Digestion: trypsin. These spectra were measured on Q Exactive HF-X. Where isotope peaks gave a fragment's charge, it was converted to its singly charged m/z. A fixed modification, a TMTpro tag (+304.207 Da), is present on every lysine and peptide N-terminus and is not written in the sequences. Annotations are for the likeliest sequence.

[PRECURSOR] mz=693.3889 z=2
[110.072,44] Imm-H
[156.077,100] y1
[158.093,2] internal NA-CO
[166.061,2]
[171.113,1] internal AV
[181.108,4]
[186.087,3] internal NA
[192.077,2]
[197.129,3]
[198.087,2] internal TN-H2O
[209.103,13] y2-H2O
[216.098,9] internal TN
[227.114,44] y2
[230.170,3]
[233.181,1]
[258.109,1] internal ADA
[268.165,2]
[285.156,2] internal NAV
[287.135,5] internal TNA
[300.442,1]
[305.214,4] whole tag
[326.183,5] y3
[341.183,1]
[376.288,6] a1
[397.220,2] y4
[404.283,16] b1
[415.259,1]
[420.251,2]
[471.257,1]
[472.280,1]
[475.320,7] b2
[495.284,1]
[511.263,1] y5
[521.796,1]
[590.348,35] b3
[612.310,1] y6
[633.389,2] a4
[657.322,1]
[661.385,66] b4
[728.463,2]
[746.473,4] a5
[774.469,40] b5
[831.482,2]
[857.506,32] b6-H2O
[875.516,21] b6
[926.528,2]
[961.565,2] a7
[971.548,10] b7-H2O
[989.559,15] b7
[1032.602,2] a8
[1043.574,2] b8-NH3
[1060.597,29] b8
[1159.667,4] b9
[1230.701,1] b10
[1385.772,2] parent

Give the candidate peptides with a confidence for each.
VADALTNAVAH - secure, 99%

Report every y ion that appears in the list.
y1, y2, y3, y4, y5 and y6.

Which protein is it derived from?
Hemoglobin subunit alpha (HBA1, P69905), residues 63 to 73.

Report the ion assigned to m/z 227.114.
m/z 227.114: y2, the last 2 residues (AH), charge 1+.

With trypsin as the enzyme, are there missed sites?
No, none.